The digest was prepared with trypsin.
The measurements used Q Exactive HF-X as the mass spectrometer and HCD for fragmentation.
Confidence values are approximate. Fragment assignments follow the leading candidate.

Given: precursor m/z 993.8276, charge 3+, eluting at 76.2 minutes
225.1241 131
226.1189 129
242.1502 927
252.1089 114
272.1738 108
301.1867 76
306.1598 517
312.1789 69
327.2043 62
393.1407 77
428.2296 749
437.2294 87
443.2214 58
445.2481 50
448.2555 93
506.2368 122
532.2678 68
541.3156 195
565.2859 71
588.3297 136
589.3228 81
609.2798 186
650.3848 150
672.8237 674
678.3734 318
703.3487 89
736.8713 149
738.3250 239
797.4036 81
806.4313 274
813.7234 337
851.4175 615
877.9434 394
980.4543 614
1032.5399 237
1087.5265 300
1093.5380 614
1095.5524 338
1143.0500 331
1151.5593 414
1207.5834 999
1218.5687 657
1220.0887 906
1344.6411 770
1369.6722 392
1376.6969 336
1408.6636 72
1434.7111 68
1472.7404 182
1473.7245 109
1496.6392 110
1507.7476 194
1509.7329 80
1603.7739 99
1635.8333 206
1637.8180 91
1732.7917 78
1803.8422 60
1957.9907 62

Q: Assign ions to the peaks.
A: 306.16 = y2; 506.24 = y4; 738.33 = y6; 851.42 = y7; 980.45 = y8; 1093.54 = y9; 1207.58 = y10; 1344.64 = y11; 672.82 = y11 2+; 1472.74 = y12; 736.87 = y12 2+; 1603.77 = y13; 1803.84 = y15; 1087.53 = y18 2+; 1151.56 = y19 2+; 1220.09 = y20 2+; 1369.67 = y22 2+; 242.15 = b2; 428.23 = b3; 541.32 = b4; 678.37 = b5; 806.43 = b6; 532.27 = b8 2+; 1376.70 = b11; 1507.75 = b12; 1635.83 = b13; 1143.05 = y19-NH3 2+; 225.12 = b2-NH3; 877.94 = b14-H2O 2+; 252.11 = int HN; 437.23 = int WLH; 565.29 = int QWLH

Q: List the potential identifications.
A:
- LQWLHQQELAEMKHNLELTMAEMR - 0.99

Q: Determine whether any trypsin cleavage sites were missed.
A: The number of missed sites is 1: after K13.

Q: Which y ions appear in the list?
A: y2, y4, y6, y7, y8, y9, y10, y11, y12, y13, y15, y18, y19, y20 and y22.